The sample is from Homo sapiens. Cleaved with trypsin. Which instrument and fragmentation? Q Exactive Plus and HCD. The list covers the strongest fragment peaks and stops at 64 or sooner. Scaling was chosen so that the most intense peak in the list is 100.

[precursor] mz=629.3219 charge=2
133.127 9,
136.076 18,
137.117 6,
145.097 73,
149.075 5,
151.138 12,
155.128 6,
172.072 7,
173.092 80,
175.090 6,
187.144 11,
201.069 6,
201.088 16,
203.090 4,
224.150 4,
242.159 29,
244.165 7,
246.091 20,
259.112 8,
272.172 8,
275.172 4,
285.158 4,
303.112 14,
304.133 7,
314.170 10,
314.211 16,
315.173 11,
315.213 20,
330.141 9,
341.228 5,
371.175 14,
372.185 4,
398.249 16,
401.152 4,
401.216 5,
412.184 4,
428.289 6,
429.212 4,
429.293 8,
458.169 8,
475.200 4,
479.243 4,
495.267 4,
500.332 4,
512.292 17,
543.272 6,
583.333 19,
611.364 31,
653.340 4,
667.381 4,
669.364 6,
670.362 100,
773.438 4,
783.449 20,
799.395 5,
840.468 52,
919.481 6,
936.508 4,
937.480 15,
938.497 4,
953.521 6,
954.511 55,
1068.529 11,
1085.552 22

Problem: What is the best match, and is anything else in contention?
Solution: TAMNGISANGVSK(+8.01) - 99%

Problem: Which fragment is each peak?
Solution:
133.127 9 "?",
136.076 18 "?",
137.117 6 "y1-H2O",
145.097 73 "a2",
149.075 5 "?",
151.138 12 "?",
155.128 6 "y1",
172.072 7 "internal NG",
173.092 80 "b2",
175.090 6 "?",
187.144 11 "?",
201.069 6 "?",
201.088 16 "?",
203.090 4 "?",
224.150 4 "y2-H2O",
242.159 29 "y2",
244.165 7 "?",
246.091 20 "internal MN",
259.112 8 "?",
272.172 8 "?",
275.172 4 "?",
285.158 4 "internal NGI",
303.112 14 "internal MNG",
304.133 7 "b3",
314.170 10 "?",
314.211 16 "?",
315.173 11 "?",
315.213 20 "?",
330.141 9 "internal SANG",
341.228 5 "y3",
371.175 14 "?",
372.185 4 "?",
398.249 16 "y4",
401.152 4 "b4-NH3",
401.216 5 "?",
412.184 4 "?",
428.289 6 "?",
429.212 4 "?",
429.293 8 "?",
458.169 8 "b5-NH3",
475.200 4 "b5",
479.243 4 "?",
495.267 4 "y5-NH3",
500.332 4 "?",
512.292 17 "y5",
543.272 6 "?",
583.333 19 "y6",
611.364 31 "?",
653.340 4 "y7-NH3",
667.381 4 "?",
669.364 6 "?",
670.362 100 "y7",
773.438 4 "?",
783.449 20 "y8",
799.395 5 "?",
840.468 52 "y9",
919.481 6 "?",
936.508 4 "y10-H2O",
937.480 15 "y10-NH3",
938.497 4 "?",
953.521 6 "?",
954.511 55 "y10",
1068.529 11 "y11-NH3",
1085.552 22 "y11"

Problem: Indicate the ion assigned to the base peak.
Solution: The peak at m/z 670.362 is the ion y7, which here means the last 7 residues (SANGVSK), charge 1+.

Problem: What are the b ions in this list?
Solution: b2, b3 and b5.